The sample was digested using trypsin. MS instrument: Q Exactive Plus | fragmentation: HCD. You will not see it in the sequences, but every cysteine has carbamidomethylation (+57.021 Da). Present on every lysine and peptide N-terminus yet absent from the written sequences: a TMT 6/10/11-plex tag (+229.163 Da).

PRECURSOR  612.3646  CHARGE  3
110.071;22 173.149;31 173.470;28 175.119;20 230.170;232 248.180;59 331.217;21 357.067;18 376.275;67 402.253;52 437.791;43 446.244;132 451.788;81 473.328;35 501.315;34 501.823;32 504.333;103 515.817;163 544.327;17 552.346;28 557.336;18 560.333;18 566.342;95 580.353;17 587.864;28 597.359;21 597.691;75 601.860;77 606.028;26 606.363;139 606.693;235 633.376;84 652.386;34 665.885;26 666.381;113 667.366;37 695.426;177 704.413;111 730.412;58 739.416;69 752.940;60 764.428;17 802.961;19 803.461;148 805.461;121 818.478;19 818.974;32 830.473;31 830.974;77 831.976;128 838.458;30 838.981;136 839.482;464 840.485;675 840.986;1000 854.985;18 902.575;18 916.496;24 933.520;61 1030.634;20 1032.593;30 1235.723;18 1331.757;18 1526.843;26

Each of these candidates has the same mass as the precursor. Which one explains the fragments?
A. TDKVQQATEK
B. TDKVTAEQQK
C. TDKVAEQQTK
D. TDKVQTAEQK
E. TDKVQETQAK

D, namely TDKVQTAEQK. How many b and y ions does each candidate match? 16 for A, 14 for B, 11 for C, 21 for D and 14 for E.

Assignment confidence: very high
Peaks accounted for:
- tag ion, 230.17
- b(1), 331.22
- y(1), 376.28
- b(3)++, 402.25
- b(2), 446.24
- b(4)++, 451.79
- y(2), 504.33
- b(5)++, 515.82
- b(6)-H2O++, 557.34
- b(6)++, 566.34
- b(7)++, 601.86
- prec-H2O+++, 606.36
- prec-NH3+++, 606.69
- y(3), 633.38
- b(8)++, 666.38
- y(8)++, 695.43
- y(4), 704.41
- b(9)++, 730.41
- y(9)++, 752.94
- y(5), 805.46
- b(4), 902.58
- y(6)-NH3, 916.50
- y(6), 933.52
- b(5), 1030.63
- y(7), 1032.59
- b(8), 1331.76